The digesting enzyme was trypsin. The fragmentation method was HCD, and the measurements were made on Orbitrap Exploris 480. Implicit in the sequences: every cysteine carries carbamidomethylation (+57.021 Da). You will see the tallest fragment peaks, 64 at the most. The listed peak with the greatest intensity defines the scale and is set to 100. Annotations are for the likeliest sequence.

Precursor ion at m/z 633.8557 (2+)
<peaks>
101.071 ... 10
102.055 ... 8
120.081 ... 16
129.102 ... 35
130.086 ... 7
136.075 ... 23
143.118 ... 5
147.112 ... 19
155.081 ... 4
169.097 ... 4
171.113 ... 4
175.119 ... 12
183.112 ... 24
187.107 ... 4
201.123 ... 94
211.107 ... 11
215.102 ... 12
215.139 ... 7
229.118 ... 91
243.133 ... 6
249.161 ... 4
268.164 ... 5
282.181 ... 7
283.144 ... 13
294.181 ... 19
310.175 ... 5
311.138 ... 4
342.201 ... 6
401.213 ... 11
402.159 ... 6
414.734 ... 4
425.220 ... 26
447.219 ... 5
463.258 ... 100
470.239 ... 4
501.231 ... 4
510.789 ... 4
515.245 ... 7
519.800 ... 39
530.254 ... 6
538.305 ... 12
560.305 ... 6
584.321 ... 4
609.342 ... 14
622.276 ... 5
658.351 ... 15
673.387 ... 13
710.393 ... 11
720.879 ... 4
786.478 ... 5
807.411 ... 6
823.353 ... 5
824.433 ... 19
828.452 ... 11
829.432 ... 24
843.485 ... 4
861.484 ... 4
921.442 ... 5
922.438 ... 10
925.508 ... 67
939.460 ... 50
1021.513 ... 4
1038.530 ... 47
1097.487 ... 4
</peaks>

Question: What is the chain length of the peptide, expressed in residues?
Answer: 11 residues.

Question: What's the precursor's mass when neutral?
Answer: M = (m/z − 1.00728) × 2 = 1265.697 Da.

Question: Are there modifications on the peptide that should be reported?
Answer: No modifications to list.

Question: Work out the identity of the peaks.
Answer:
- 102.055: immonium E
- 143.118: int GI-CO
- 155.081: int PG
- 171.113: int GI
- 175.119: y1
- 201.123: a2
- 211.107: b2-H2O
- 215.139: int EL-CO
- 229.118: b2
- 243.133: int EL
- 268.164: int LPG
- 342.201: b3
- 401.213: y3
- 414.734: y7^2+
- 463.258: y8^2+
- 510.789: y9-H2O^2+
- 519.800: y9^2+
- 530.254: y4
- 584.321: y10^2+
- 658.351: y5
- 828.452: y7
- 925.508: y8

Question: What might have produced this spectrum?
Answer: VELPGIKEPER [firm, 99%]